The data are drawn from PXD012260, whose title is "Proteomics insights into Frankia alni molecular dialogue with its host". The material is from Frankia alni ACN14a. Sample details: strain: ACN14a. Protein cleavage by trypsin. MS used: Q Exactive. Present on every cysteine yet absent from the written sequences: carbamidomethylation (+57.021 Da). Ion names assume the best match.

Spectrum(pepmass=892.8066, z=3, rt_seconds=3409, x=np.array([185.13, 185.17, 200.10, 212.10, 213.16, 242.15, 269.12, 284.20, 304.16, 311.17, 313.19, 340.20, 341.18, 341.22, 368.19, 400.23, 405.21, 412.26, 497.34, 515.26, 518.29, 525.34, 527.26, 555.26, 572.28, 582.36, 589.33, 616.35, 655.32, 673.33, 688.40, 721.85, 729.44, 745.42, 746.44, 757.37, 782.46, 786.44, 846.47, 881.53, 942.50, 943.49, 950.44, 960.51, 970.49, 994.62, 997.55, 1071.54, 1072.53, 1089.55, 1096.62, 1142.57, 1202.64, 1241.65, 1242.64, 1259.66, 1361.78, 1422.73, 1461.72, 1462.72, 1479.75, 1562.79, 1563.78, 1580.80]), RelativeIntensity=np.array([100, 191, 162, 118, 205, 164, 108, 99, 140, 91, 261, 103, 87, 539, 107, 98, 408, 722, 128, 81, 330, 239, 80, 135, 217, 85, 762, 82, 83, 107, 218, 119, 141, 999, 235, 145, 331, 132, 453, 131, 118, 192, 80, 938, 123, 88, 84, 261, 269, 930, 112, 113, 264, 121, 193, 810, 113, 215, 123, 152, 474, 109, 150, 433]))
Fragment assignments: 304.16 y2 | 405.21 y3 | 518.29 y4 | 589.33 y5 | 688.40 y6 | 745.42 y7 | 846.47 y8 | 960.51 y9 | 1089.55 y10 | 1202.64 y11 | 1259.66 y12 | 1422.73 y13 | 1479.75 y14 | 1580.80 y15 | 213.16 b2 | 341.22 b3 | 412.26 b4 | 525.34 b5 | 582.36 b6 | 997.55 b10 | 1096.62 b11 | 942.50 y9-H2O | 943.49 y9-NH3 | 1071.54 y10-H2O | 1072.53 y10-NH3 | 1241.65 y12-H2O | 1242.64 y12-NH3 | 1461.72 y14-H2O | 1462.72 y14-NH3 | 1562.79 y15-H2O | 1563.78 y15-NH3 | 185.17 a2 | 497.34 a5 | 185.13 int AI | 200.10 int QA | 212.10 int PN | 242.15 int LQ | 269.12 int GPN | 284.20 int VAL | 311.17 int PNV | 313.19 int LQA | 368.19 int GPNV
Sequence: VLQAIGFGPNVTGYGLENTGVALTER
ID confidence: very high
Molecular formula: C119H190N32O38 | Theoretical neutral mass: 2675.3919 Da | Precursor error: +2.3 ppm | Explained intensity: 82% | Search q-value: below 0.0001 | Observed mass: 2675.398 Da